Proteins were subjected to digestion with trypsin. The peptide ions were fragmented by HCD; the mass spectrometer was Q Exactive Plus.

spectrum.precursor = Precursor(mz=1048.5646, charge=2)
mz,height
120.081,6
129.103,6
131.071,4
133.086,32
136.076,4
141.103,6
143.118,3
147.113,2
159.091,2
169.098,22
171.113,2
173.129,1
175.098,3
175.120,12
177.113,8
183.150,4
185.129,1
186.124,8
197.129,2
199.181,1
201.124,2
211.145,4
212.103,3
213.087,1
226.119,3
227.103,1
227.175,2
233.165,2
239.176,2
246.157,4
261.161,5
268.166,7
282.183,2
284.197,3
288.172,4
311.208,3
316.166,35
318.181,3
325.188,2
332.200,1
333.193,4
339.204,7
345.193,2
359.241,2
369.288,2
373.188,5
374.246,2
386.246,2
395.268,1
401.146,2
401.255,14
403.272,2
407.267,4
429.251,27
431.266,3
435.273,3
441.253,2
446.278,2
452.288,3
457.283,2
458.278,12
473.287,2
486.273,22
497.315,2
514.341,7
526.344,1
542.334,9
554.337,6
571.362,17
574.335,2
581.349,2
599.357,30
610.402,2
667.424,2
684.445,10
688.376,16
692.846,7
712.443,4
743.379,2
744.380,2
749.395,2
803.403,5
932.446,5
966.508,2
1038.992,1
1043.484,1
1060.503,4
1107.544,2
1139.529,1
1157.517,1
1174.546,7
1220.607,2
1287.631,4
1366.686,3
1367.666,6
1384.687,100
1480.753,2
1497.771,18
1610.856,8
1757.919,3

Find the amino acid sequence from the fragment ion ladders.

The precursor appears at m/z 1048.5646 with charge 2+; its neutral mass is 2095.115 Da.

y ladder as read from the C-terminus, with water plus a proton (19.018) as the base:
y1 175.120: +156.102 = R
y2 246.157: +71.037 = A
y3 359.241: +113.084 = L/I
y4 473.287: +114.046 = N
y5 574.335: +101.048 = T
y6 688.376: +114.041 = N
y7 803.403: +115.027 = D
y8 932.446: +129.043 = E
y9 1060.503: +128.057 = Q
y10 1174.546: +114.043 = N
y11 1287.631: +113.085 = L/I
y12 1384.687: +97.056 = P
y13 1497.771: +113.084 = L/I
y14 1610.856: +113.085 = L/I
y15 1757.919: +147.063 = F
Subtract the last y ion from the whole peptide (MH+): 338.20 = unidentified residues

From the N-terminus, the b series, with one proton (1.007) as its origin:
b2 171.113: +170.106 = a gap consistent with A + V, or G + L/I
b3 268.166: +97.053 = P
b4 339.204: +71.038 = A
b5 486.273: +147.069 = F
b6 599.357: +113.084 = L/I
b7 712.443: +113.086 = L/I

These singly charged ions give only part of the sequence: <gap 170.106>PAFLLPLNQEDNTNLAR. Any L could be I.

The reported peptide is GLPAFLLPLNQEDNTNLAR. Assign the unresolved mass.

- GL: calculated 170.106, observed 170.106
Peptide mass: 2095.106 Da (calculated).

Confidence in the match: 99%
Ions assigned: 1384.69 y12, 316.17 int PAF, 599.36 b6, 429.25 int LPAF, 169.10 int PA, 486.27 b5, 1497.77 y13, 571.36 a6, 688.38 y6, 458.28 a5, 175.12 y1, 684.45 a7, 542.33 int PAFLL, 1610.86 y14, 339.20 b4, 692.85 y12^2, 268.17 b3, 1174.55 y10, 120.08 imm(F), 1367.67 y12-NH3, 141.10 int PA-CO, 803.40 y7, 261.16 int FL, 932.45 y8, 712.44 b7, 1060.50 y9, 183.15 int LP-CO, 211.15 int LP, 1287.63 y11, 246.16 y2, 1757.92 y15, 143.12 a2, 1366.69 y12-H2O, 311.21 a4, 282.18 int LPA, 749.40 y13^2, 233.17 int FL-CO, 473.29 y4, 171.11 b2, 574.34 y5, 325.19 int PLN, 227.18 int LL, 581.35 b6-H2O, 359.24 y3, 1480.75 y13-NH3, 374.25 int FLL, 199.18 int LL-CO, 332.20 int AFL, 185.13 int LA, 1157.52 y10-NH3, 1043.48 y9-NH3